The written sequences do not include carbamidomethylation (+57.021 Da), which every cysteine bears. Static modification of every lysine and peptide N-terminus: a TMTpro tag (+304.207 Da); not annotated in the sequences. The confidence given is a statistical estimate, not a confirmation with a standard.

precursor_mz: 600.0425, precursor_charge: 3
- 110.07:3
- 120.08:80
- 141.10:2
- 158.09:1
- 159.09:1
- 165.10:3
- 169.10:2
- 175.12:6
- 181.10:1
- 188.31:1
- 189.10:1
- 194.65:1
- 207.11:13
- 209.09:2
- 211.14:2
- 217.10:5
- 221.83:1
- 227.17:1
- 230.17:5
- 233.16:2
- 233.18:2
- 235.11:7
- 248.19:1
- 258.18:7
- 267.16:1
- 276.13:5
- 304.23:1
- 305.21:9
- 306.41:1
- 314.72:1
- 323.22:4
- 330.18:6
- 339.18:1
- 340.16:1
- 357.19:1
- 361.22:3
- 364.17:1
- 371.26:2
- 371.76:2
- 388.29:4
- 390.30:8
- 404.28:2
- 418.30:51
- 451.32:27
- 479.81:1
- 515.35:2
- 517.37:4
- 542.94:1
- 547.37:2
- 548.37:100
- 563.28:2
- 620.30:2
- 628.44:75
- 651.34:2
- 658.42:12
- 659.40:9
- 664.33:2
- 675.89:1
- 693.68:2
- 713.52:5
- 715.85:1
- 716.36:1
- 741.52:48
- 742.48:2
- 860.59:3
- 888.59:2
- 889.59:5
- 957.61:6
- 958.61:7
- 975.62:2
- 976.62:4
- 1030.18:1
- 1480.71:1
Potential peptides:
1. LPLLFSFQPK - 0.99
Elemental formula: C76[13C]14H142N14[15N]4O19 | Calculated monoisotopic mass: 1797.1050 Da | Error: +0.4 ppm | Source protein: Vacuolar protein sorting-associated protein 13A (LOC103054112, A0A9F2WHS5) | Organism: Python bivittatus | Stretches of unproven order: F7-Q8
Identified fragments:
y1: 451.32
y2: 548.37
b1: 418.30
b2: 515.35
b3: 628.44
b4: 741.52
b5: 888.59
b6: 975.62
y3-H2O: 658.42
y3-NH3: 659.40
b6-H2O: 957.61
a1: 390.30
a4: 713.52
a5: 860.59
internal-FS-CO: 207.11
internal-PL: 211.14
internal-FS-H2O: 217.10
internal-LL: 227.17
internal-FS: 235.11
internal-FQ: 276.13
immonium F: 120.08
tag ion: 305.21
b6-H2O M+1: 958.61

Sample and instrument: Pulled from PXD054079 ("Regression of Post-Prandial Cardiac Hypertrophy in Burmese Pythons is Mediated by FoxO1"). The sample under study is from Python bivittatus. The sample: material: heart ventricle tissue; mixed: pooled feeding timepoints (TMT multiplex). Digestion of the proteins employed trypsin. Data acquired on Q Exactive HF-X. The peak lists were processed by MaxQuant, which moves fragments of known charge to their 1+ m/z.